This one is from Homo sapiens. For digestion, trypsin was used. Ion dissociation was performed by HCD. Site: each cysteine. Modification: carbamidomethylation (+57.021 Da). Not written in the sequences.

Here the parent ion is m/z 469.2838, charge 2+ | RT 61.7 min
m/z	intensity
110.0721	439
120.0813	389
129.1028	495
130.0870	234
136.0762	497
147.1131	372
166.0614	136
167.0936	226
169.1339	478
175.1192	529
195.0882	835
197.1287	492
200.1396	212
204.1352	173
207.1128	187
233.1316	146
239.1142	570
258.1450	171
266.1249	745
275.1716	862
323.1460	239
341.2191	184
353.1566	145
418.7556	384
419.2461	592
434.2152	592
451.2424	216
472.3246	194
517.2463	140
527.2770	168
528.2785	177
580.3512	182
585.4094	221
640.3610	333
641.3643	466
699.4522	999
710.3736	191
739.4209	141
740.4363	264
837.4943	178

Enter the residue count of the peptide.
A total of 8 residues.

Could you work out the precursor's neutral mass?
The value is 936.553 Da, the product of (m/z − 1.00728) and 2.

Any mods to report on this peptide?
No modification to report.

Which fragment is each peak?
y1+ +R at 175.1192 | y4+ +ALL at 472.3246 | y5+ +I at 585.4094 | y6+ +N at 699.4522 | y7++ +H at 418.7556 | b2+ +TH at 239.1142 | b3+ +N at 353.1566 | immonium H at 110.0721

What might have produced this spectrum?
THNIALLR (prob. 0.99)

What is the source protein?
Propionyl-CoA carboxylase alpha chain, mitochondrial (PCCA, P05165), residues 479 to 486.